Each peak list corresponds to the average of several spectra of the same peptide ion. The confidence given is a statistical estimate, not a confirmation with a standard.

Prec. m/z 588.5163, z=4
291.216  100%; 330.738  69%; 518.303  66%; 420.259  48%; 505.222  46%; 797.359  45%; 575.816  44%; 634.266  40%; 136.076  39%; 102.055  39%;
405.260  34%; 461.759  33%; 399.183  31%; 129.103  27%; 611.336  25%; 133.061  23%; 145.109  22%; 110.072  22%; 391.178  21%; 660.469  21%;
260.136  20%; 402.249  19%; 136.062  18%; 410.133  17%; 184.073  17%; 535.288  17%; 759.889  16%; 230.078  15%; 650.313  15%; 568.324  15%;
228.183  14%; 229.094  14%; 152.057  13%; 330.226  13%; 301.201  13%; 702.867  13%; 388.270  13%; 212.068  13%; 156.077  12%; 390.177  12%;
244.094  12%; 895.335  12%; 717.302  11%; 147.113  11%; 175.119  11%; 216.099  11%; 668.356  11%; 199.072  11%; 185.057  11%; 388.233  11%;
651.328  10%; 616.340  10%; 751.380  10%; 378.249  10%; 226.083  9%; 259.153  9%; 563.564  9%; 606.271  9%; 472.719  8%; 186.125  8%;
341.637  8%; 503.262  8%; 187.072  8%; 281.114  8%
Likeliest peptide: (+144.10)-DMNETNS(+79.97)NADIK(+144.10)DDEK(+144.10)
Confidence in the match: 95%
Alternative assignments: (+144.10)-DMNET(+79.97)NSNADIK(+144.10)DDEK(+144.10), probability 5%
These differ only in where the modification sits.
Molecular formula: C83[13C]9H152N24[15N]3O40PS | Calculated mass: 2350.0361 Da
Matched peaks, assuming the first:
102.055: imm(E)
145.109: cleaved tag
187.072: internal-AD
216.099: internal-TN
226.083: internal-NE-H2O
244.094: internal-NE
260.136: b1
291.216: y1
388.233: internal-K(+144.10)D
391.178: b2
402.249: y2-H2O
420.259: y2
461.759: y5++
503.262: internal-K(+144.10)DD
505.222: b3
518.303: y6++
535.288: y3
575.816: y7++
606.271: a4
611.336: y8++
616.340: internal-DIK(+144.10)D
634.266: b4
650.313: y4
651.328: y4 iso1
668.356: y9++
702.867: y10-H3PO4++
717.302: b5-H2O
759.889: y11-H3PO4++

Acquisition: The sample comes from Plasmodium falciparum. For these spectra the fragmentation method was HCD.